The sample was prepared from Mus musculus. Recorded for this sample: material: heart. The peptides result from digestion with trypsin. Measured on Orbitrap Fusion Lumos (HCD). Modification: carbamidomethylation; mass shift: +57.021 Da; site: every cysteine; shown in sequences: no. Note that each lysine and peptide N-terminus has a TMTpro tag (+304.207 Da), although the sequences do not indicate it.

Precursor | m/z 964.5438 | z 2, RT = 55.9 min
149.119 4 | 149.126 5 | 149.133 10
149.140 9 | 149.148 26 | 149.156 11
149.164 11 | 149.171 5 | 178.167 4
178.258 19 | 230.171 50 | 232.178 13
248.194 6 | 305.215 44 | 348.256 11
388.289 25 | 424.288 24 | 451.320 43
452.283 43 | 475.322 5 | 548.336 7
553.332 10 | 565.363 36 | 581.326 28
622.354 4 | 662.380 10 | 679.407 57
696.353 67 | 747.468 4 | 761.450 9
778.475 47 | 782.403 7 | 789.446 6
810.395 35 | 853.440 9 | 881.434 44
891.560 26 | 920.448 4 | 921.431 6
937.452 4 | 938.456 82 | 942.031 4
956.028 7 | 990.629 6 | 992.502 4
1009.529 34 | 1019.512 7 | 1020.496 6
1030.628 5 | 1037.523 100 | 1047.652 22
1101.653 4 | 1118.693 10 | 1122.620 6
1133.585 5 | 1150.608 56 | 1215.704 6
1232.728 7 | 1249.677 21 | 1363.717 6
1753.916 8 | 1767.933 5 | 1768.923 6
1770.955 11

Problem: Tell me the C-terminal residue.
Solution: Lysine [K].

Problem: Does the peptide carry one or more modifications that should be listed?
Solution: No modification to report.

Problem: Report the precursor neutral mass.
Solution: Taking the proton mass 1.00728 off the m/z and then multiplying by 2 gives 1927.073 Da.

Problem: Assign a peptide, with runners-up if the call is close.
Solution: FEDNAGVIVNNK (99%)

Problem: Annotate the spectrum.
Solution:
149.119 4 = ? | 149.126 5 = ? | 149.133 10 = ?
149.140 9 = ? | 149.148 26 = ? | 149.156 11 = ?
149.164 11 = ? | 149.171 5 = ? | 178.167 4 = ?
178.258 19 = ? | 230.171 50 = ? | 232.178 13 = ?
248.194 6 = ? | 305.215 44 = cleaved tag | 348.256 11 = ?
388.289 25 = ? | 424.288 24 = a1 | 451.320 43 = y1
452.283 43 = b1 | 475.322 5 = ? | 548.336 7 = y2-NH3
553.332 10 = a2 | 565.363 36 = y2 | 581.326 28 = b2
622.354 4 = ? | 662.380 10 = y3-NH3 | 679.407 57 = y3
696.353 67 = b3 | 747.468 4 = ? | 761.450 9 = y4-NH3
778.475 47 = y4 | 782.403 7 = a4 | 789.446 6 = ?
810.395 35 = b4 | 853.440 9 = a5 | 881.434 44 = b5
891.560 26 = y5 | 920.448 4 = b6-H2O | 921.431 6 = b6-NH3
937.452 4 = ? | 938.456 82 = b6 | 942.031 4 = ?
956.028 7 = prec-NH3 2+ | 990.629 6 = y6 | 992.502 4 = ?
1009.529 34 = a7 | 1019.512 7 = b7-H2O | 1020.496 6 = b7-NH3
1030.628 5 = y7-NH3 | 1037.523 100 = b7 | 1047.652 22 = y7
1101.653 4 = y8-NH3 | 1118.693 10 = y8 | 1122.620 6 = a8
1133.585 5 = b8-NH3 | 1150.608 56 = b8 | 1215.704 6 = y9-NH3
1232.728 7 = y9 | 1249.677 21 = b9 | 1363.717 6 = b10
1753.916 8 = ? | 1767.933 5 = ? | 1768.923 6 = ?
1770.955 11 = ?

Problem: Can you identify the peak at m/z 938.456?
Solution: The peak at m/z 938.456 is assigned to b6, which represents the first 6 residues (FEDNAG), charge 1+.

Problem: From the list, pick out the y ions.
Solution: y1, y2, y3, y4, y5, y6, y7, y8 and y9.